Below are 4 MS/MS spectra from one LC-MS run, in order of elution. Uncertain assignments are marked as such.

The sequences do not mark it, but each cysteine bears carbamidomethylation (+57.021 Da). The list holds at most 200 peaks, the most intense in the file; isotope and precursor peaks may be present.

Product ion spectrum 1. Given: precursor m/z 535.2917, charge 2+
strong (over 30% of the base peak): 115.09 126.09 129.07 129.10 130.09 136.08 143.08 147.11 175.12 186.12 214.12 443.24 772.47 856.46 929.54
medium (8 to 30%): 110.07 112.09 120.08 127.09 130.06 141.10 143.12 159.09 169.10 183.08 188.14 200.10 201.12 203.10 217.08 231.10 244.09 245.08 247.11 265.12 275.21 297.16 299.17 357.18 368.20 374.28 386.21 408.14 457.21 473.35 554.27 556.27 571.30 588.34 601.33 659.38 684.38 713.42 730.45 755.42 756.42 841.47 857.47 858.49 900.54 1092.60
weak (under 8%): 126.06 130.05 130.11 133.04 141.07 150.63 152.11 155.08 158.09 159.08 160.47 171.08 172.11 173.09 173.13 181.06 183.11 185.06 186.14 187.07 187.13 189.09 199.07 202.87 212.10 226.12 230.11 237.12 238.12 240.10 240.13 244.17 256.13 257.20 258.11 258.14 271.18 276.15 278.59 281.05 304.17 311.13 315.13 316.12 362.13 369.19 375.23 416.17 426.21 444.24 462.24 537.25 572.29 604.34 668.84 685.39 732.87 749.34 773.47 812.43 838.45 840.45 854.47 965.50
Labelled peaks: 112.09 -> imm(R-NH3), 158.09 -> y1-NH3, 175.12 -> y1, 186.12 -> a2, 187.13 -> a2 isotope, 212.10 -> int. GPG, 214.12 -> b2, 297.16 -> b3-H2O, 299.17 -> int. IQG, 368.20 -> b4-H2O, 369.19 -> y4-NH3, 386.21 -> y4, 426.21 -> y5-NH3, 443.24 -> y5, 444.24 -> y5 isotope, 554.27 -> y6-NH3, 571.30 -> y6, 755.42 -> y8, 756.42 -> y8 isotope, 838.45 -> b9, 856.46 -> y9, 857.47 -> y9 isotope
Proposed sequence: NVTAIQGPGGR (very high)
Precursor neutral mass: 1068.569 Da
Order not fixed by the main ion series: N1-V2, A4-I5, P8-G9

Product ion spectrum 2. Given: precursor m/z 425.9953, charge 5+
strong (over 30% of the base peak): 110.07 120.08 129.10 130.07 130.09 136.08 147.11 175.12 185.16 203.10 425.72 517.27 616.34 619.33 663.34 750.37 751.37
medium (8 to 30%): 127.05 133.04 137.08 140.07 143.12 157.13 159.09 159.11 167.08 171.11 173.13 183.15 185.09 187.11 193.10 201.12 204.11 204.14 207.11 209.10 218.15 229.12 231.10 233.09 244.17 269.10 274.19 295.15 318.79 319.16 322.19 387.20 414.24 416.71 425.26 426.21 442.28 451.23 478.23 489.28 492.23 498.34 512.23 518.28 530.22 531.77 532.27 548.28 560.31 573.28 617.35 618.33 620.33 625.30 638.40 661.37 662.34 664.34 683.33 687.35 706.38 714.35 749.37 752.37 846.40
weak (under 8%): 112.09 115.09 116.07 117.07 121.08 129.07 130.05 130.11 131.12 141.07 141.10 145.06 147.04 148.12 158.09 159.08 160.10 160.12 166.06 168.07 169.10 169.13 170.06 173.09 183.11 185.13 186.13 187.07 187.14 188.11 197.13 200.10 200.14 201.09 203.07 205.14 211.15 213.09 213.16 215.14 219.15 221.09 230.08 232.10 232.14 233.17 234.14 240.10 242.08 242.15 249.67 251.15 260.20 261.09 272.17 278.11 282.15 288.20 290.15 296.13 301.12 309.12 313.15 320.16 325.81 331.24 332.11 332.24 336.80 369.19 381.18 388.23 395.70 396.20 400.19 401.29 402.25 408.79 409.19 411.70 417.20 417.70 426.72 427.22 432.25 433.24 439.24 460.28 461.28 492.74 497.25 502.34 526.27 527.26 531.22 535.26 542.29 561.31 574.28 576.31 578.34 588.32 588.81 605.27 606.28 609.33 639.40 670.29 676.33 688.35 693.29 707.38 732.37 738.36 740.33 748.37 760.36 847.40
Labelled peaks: 110.07 -> imm(H), 112.09 -> imm(R-NH3), 133.04 -> imm(C(cam)), 136.08 -> imm(Y), 137.08 -> imm(Y) isotope, 158.09 -> y1-NH3, 159.09 -> imm(W), 160.10 -> imm(W) isotope, 175.12 -> y1, 232.14 -> y2, 269.10 -> b2, 313.15 -> b6++, 369.19 -> y3, 492.23 -> y7++, 492.74 -> y7++ isotope, 497.25 -> y4, 512.23 -> b5, 625.30 -> b6, 683.33 -> y5, 846.40 -> y6, 847.40 -> y6 isotope
Proposed sequence: MHSVGICGSDVHYWQHGR (very high)
Precursor neutral mass: 2124.940 Da
Order not fixed by the main ion series: M1-H2, S3-G5, C7-V11

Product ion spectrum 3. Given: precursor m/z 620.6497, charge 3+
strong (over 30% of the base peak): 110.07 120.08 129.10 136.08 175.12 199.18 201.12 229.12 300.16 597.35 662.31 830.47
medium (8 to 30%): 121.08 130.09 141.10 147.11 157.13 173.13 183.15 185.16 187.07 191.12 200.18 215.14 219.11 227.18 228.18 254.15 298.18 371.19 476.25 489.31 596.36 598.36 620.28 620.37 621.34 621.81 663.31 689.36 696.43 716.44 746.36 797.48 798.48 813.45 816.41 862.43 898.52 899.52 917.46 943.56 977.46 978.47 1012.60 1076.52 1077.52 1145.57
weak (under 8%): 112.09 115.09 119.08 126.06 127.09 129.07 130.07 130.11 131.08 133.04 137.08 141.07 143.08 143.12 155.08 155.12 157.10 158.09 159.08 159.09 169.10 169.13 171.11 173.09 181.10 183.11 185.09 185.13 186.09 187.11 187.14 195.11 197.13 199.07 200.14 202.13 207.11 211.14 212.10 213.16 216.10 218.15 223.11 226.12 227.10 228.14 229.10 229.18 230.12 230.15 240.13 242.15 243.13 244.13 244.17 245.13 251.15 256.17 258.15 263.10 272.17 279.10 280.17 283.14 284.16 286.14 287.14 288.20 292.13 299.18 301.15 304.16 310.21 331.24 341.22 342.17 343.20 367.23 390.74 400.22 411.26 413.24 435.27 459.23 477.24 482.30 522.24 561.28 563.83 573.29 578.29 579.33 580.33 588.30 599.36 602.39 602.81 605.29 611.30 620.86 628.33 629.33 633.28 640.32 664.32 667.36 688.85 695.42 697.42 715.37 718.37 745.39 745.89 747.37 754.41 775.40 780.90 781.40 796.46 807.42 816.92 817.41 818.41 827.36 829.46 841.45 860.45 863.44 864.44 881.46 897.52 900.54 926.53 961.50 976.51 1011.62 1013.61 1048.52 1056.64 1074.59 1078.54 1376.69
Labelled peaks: 110.07 -> imm(H), 112.09 -> imm(R-NH3), 129.10 -> y1-H2O, 130.09 -> y1-NH3, 130.11 -> y1-H2O isotope, 147.11 -> y1, 171.11 -> y3++, 201.12 -> a2, 202.13 -> a2 isotope, 229.12 -> b2, 244.17 -> y2, 304.16 -> y5++, 341.22 -> y3, 573.29 -> y10++, 715.37 -> b7, 816.41 -> y15++, 816.92 -> y15++ isotope, 817.41 -> y15++ 2nd isotope, 1145.57 -> y10
Proposed sequence: EVSGSRVNHSVTHEPPK (low)
Precursor neutral mass: 1858.927 Da

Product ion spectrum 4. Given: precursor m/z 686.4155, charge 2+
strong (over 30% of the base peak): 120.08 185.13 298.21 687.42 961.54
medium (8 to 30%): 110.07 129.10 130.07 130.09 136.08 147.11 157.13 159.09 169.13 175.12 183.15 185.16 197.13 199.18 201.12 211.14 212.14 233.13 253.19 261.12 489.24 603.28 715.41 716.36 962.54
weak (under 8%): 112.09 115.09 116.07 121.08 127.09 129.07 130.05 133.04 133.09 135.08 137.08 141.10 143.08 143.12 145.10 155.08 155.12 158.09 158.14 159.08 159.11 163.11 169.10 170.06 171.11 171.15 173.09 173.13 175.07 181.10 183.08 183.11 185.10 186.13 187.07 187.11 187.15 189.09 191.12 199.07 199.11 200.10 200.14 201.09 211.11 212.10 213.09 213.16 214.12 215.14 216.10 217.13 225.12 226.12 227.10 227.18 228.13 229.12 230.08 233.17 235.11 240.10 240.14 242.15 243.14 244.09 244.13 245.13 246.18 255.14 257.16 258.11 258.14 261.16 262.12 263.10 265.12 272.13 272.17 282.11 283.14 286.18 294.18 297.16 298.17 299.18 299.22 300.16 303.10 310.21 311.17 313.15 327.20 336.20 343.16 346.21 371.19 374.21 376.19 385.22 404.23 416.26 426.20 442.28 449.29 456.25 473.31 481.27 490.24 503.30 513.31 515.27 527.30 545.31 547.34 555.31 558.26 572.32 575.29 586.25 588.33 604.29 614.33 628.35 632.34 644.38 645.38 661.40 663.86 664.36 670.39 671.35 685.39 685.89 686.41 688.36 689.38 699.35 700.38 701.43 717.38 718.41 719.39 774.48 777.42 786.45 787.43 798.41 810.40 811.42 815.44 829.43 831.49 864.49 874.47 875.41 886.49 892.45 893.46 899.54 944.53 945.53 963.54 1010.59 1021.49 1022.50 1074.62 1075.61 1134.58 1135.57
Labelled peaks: 129.10 -> y1-H2O, 130.09 -> y1-NH3, 136.08 -> imm(Y), 137.08 -> imm(Y) isotope, 147.11 -> y1, 157.13 -> a2, 158.14 -> a2 isotope, 185.13 -> b2, 186.13 -> b2 isotope, 246.18 -> y2, 298.21 -> b3, 299.22 -> b3 isotope, 327.20 -> int. NLV, 343.16 -> int. LDN, 374.21 -> int. IPY, 456.25 -> int. LDNL, 473.31 -> y4, 481.27 -> y8++, 489.24 -> int. PYLD, 490.24 -> int. PYLD isotope, 588.33 -> y5, 603.28 -> int. PYLDN, 701.43 -> y6, 716.36 -> int. PYLDNL, 864.49 -> y7, 961.54 -> y8, 962.54 -> y8 isotope, 963.54 -> y8 2nd isotope, 1074.62 -> y9
Proposed sequence: ALLIPYLDNLVK (very high)
Precursor neutral mass: 1370.816 Da
Order not fixed by the main ion series: A1-L2, N9-L10
Probable second peptide in the scan: DSPVLFDFIEDTEPFRK, charge 3, m/z 685.67; its peaks: 547.34 -> y4, 777.42 -> y6, 892.45 -> y7, 1021.49 -> y8, 1134.58 -> y9

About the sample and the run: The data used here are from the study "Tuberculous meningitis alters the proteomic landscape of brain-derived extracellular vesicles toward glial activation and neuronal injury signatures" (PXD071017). Species sampled: Oryctolagus cuniculus. Experimental condition: material: brain-derived extracellular vesicles. Protease used: trypsin. The measurements were made on Orbitrap Exploris 240.